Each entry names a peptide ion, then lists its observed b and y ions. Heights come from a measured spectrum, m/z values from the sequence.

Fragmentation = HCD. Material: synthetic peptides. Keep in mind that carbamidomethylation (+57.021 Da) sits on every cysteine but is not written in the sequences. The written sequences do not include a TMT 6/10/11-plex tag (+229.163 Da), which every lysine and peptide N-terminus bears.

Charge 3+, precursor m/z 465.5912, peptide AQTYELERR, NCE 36
166.114 89 y2(2+)
175.119 100 y1
230.635 5 y3(2+)
287.177 58 y4(2+)
301.207 34 b1
331.220 15 y2
351.698 6 y5(2+)
429.266 74 b2
433.230 9 y6(2+)
460.263 15 y3
483.754 8 y7(2+)
530.314 95 b3
547.783 14 y8(2+)
573.347 15 y4
610.827 22 b8(2+)
693.377 32 b4
702.389 9 y5
822.419 41 b5
865.453 5 y6
935.504 9 b6
966.500 4 y7
1064.546 16 b7
1094.559 1 y8

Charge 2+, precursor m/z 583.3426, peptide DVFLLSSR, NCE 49
175.119 61 y1
262.151 14 y2
345.197 100 b1
349.183 10 y3
444.266 74 b2
462.267 7 y4
575.351 4 y5
591.334 65 b3
704.418 16 b4
722.420 3 y6
817.502 1 b5
821.488 9 y7

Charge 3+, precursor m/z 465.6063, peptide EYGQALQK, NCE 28
252.671 12 y2(2+)
309.213 13 y3(2+)
344.731 2 y4(2+)
359.213 3 b1
376.276 82 y1
504.334 100 y2
522.276 11 b2
579.298 9 b3
617.418 39 y3
688.456 19 y4
707.356 13 b4
778.393 9 b5

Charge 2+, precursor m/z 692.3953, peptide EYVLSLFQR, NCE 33
175.119 100 y1
303.178 11 y2
359.213 91 b1
450.246 9 y3
522.276 41 b2
563.330 9 y4
621.345 51 b3
650.362 24 y5
734.429 40 b4
763.446 28 y6
821.461 43 b5
862.515 20 y7
934.545 31 b6
1025.578 35 y8
1081.613 23 b7
1209.672 10 b8

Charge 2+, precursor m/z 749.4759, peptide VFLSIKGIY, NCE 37
182.081 2 y1
329.239 100 b1
476.307 70 b2
573.886 54 b6(2+)
589.391 54 b3
602.397 80 b7(2+)
658.939 67 b8(2+)
676.423 71 b4
709.445 67 y4
789.507 33 b5
822.529 32 y5
909.561 68 y6
1022.645 44 y7
1169.713 96 y8